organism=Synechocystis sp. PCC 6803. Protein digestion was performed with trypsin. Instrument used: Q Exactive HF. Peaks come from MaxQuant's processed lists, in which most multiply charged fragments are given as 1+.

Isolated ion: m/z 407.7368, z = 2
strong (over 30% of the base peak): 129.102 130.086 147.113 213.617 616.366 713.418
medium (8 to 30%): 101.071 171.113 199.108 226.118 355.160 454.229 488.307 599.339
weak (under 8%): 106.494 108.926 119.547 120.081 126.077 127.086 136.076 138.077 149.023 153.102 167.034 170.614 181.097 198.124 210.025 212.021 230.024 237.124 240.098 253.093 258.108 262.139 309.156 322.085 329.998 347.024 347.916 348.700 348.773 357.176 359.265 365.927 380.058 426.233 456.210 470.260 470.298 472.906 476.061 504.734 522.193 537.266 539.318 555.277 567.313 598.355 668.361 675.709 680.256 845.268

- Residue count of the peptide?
  7 residues.

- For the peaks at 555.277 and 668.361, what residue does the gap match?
  Taking the difference yields 113.084, in agreement with leucine or isoleucine (L/I), residue mass 113.084.

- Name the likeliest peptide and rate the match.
  TPQEVLK (confidence 0.99)

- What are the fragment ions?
  101.07: Imm-Q | 129.10: y1-H2O | 130.09: y1-NH3 | 147.11: y1 | 171.11: a2 | 181.10: b2-H2O | 198.12: int(PQ-CO) | 199.11: b2 | 226.12: int(PQ) | 240.10: int(QE-H2O) | 258.11: int(QE) | 309.16: b3-H2O | 348.70: y6-NH3++ | 355.16: int(PQE) | 357.18: int(QEV) | 359.27: y3 | 454.23: int(PQEV) | 456.21: b4 | 470.26: int(QEVL) | 470.30: y4-H2O | 488.31: y4 | 537.27: b5-H2O | 555.28: b5 | 567.31: int(PQEVL) | 598.36: y5-H2O | 599.34: y5-NH3 | 616.37: y5 | 668.36: b6 | 713.42: y6

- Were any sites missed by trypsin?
  None.